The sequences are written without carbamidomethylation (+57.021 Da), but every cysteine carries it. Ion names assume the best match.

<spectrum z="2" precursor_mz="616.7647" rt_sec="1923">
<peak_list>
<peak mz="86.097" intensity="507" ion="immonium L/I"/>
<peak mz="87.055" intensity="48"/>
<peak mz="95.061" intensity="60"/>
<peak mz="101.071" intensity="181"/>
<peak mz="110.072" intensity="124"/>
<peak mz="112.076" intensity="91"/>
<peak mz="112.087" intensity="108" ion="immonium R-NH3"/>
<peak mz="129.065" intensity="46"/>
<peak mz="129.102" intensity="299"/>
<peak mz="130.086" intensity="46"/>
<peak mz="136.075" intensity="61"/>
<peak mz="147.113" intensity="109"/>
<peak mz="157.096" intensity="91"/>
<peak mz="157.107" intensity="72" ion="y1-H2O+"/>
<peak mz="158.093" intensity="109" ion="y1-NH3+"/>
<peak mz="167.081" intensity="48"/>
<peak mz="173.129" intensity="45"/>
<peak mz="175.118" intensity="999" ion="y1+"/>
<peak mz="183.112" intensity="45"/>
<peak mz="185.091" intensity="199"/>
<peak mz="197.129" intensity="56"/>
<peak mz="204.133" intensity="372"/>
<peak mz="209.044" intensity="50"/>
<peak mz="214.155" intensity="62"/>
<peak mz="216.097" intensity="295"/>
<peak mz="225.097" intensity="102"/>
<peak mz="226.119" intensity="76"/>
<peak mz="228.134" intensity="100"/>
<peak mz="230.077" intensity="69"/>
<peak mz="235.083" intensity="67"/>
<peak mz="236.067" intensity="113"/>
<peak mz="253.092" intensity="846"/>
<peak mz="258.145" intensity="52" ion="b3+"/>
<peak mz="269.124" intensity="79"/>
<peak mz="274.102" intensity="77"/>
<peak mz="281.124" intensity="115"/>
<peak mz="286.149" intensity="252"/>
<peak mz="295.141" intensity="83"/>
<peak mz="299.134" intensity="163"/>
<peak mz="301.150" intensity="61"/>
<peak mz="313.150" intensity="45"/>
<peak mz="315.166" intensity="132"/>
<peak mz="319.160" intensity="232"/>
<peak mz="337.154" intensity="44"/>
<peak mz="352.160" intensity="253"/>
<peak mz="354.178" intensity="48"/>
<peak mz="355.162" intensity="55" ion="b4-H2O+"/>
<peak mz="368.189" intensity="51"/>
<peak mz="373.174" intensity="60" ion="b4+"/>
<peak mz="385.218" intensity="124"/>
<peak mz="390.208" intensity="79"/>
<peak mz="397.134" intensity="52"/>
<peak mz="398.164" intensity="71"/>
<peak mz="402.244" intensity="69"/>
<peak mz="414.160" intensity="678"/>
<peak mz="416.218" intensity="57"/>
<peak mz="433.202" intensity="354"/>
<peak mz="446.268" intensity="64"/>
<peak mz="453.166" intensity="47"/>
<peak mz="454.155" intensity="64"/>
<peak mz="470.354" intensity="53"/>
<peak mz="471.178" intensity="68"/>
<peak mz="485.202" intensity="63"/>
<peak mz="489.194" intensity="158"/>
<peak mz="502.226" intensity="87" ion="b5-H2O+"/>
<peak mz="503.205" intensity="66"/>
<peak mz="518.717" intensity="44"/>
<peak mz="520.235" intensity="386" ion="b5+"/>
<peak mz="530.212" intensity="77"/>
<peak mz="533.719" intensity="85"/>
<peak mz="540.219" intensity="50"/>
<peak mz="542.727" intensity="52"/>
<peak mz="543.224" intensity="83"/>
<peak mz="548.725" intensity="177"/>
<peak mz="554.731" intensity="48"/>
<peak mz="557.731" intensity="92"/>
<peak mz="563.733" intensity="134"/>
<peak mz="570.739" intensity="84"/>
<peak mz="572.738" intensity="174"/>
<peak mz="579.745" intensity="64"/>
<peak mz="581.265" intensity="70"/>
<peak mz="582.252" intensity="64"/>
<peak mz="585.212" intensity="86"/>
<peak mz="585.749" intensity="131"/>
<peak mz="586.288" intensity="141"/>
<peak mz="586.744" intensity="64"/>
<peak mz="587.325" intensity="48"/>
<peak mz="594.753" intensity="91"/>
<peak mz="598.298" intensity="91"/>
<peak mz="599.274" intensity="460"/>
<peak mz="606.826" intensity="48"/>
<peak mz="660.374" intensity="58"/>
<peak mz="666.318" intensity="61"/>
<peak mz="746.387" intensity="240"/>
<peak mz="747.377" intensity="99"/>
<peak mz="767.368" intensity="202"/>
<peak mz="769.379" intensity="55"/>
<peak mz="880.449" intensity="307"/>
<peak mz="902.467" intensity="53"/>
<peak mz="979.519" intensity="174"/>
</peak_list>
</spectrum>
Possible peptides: {"IGSDFDM[+15.9949]EFR": "90%"}
Modified residues: oxidation on M7
Calculated mass: 1231.5179 Da
Mass error: -2.5 ppm
Cleavages seen: 4 of 9
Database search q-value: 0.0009
From protein: Sensory/regulatory protein RpfC (NITMOv2_0511, A0A0K2G8N6)
Protein positions: 391-400
Species: Nitrospira moscoviensis
Neutral mass: 1231.515 Da
Residues the ladder does not order: I1-S3, D6-F9
Apparently also in the isolation window: DHVLTFEGGTR, charge 2, m/z 616.30; its peaks: b2+ 253.092, b3+ 352.160, y4+ 390.208, y6+ 666.318, y7+ 767.368, y8+ 880.449, y9+ 979.519

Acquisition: The specimen is from Nitrospira moscoviensis. Sample details: run type: fraction series; strain: M-1; genome: NZ_CP011801.1; material: cells; medium: NOB mineral salts medium with nitrite; setting: membrane bioreactor, steady state; extract: soluble protein fraction, high pH reversed-phase fractionated; fraction: high pH fraction 3. The digest was prepared with trypsin. The peptides were measured on Q Exactive.